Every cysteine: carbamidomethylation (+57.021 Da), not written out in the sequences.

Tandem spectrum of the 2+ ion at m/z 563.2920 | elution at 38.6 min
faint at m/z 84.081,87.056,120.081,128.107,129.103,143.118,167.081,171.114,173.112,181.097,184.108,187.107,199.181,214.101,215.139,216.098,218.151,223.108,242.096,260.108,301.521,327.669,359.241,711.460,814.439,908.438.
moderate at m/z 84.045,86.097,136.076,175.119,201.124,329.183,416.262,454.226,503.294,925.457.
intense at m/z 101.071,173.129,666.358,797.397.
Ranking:
  SLQMYSGALR, probability 0.99
Mods: none
Elemental formula: C48H80N14O15S
Monoisotopic mass: 1124.5648 Da
Precursor error: +4.1 ppm
Matched intensity: 82%
Cleavages seen: 7 of 9
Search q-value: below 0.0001
Neutral mass: 1124.569 Da
Explained peaks: y1 175.119, y3 359.241, y4 416.262, y5 503.294, y6 666.358, y7 797.397, y8 925.457, b2 201.124, b3 329.183, y8-17 908.438, y8-18^2 454.226, a2 173.129, internal SGA 216.098, internal QM 260.108, Imm-Q-17 84.045, Imm-L/I 86.097, Imm-Q 101.071, Imm-Y 136.076

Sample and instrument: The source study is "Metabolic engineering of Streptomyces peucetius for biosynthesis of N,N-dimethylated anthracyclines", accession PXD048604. The biological material was derived from Streptomyces peucetius subsp. caesius. Enzyme: trypsin. Setup: Q Exactive HF, HCD.